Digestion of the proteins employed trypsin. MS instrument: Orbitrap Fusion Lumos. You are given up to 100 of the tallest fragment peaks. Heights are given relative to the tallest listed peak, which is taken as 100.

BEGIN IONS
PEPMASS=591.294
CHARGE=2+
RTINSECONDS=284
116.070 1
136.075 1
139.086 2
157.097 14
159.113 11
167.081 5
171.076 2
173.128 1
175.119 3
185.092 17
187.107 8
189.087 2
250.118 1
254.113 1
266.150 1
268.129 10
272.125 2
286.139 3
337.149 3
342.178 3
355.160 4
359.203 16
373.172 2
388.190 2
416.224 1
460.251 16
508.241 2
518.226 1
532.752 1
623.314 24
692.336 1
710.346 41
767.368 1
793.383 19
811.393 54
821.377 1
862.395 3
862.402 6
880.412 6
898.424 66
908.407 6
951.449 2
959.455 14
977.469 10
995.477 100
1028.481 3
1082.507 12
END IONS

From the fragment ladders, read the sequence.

The precursor m/z of 591.294 at charge 2+ translates to a neutral mass of 1180.573 Da.

The y-ion series, read from the C-terminus, with a start of 19.018 (water plus a proton):
y1 175.119: +156.101 = R
y3 359.203: +184.084 = a gap that fits P + S (order open)
y4 460.251: +101.048 = T
y5 623.314: +163.063 = Y
y6 710.346: +87.032 = S
y7 811.393: +101.047 = T
y8 898.424: +87.031 = S
y9 995.477: +97.053 = P
y10 1082.507: +87.030 = S
End of the y ladder to MH+: 99.07 = V

Sequence with mass gaps: VSPSTSYT<gap 184.084>R.

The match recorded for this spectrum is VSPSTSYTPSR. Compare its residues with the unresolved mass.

PS accounts for the 184.084 gap (calc. 184.085).
Calculated mass 1180.572 Da; observed 1180.573 Da.

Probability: 99%
Ion assignments: Imm-Y 136.075, internal SP-CO 157.097, a2 159.113, internal SP-H2O 167.081, internal ST-H2O 171.076, y1 175.119, internal SP 185.092, b2 187.107, internal ST 189.087, internal SPS-H2O 254.113, b3-H2O 266.150, internal PST-H2O 268.129, internal SPS 272.125, internal PST 286.139, y3-NH3 342.178, y3 359.203, internal SPST 373.172, y4 460.251, y10-H2O++ 532.752, y5 623.314, y6-H2O 692.336, y6 710.346, y7-H2O 793.383, y7 811.393, y8-H2O 880.412, y8 898.424, y9-H2O 977.469, y9 995.477, y10 1082.507